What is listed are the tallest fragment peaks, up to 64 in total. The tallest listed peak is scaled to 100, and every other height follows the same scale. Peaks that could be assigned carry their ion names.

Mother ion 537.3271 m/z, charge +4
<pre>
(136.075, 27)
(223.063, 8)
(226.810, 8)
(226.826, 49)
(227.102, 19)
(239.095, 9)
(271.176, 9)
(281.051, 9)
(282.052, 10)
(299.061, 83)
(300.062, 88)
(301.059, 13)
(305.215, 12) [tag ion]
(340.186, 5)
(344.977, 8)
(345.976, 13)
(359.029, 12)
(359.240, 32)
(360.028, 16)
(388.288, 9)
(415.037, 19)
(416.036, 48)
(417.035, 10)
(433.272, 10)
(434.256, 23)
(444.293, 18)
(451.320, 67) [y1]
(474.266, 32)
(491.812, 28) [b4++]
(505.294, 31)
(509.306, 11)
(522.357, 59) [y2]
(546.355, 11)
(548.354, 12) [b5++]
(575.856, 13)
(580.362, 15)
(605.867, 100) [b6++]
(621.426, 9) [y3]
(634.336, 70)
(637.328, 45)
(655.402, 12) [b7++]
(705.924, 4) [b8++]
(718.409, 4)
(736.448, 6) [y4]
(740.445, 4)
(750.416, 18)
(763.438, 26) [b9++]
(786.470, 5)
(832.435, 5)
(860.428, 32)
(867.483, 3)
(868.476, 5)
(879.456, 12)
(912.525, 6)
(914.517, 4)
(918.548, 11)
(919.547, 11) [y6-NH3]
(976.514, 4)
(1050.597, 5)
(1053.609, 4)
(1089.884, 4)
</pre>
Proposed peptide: (+304.21)-K(+304.21)TSGIDVTDVAK(+304.21)
Probability: 0.99
Modified residues: a TMTpro tag on the N-terminus, a TMTpro tag on K1 and a TMTpro tag on K12
Elemental formula: C76[13C]21H167N17[15N]6O29
Error: -1.6 ppm
Explained intensity: 28%
Bond coverage: 8 of 11
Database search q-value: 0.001
Taxon: Bdellovibrio bacteriovorus
Measured neutral mass: 2145.279 Da
Residues whose order the peaks leave open: K1-G4

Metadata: organism=Bdellovibrio bacteriovorus HD100. Conditions of this sample: strain: HD100 and K-12 MG1655; material: cell pellet; genotype: wild type; medium: Ca/HEPES buffer. Protease: trypsin. Analysis was carried out on Orbitrap Fusion Lumos.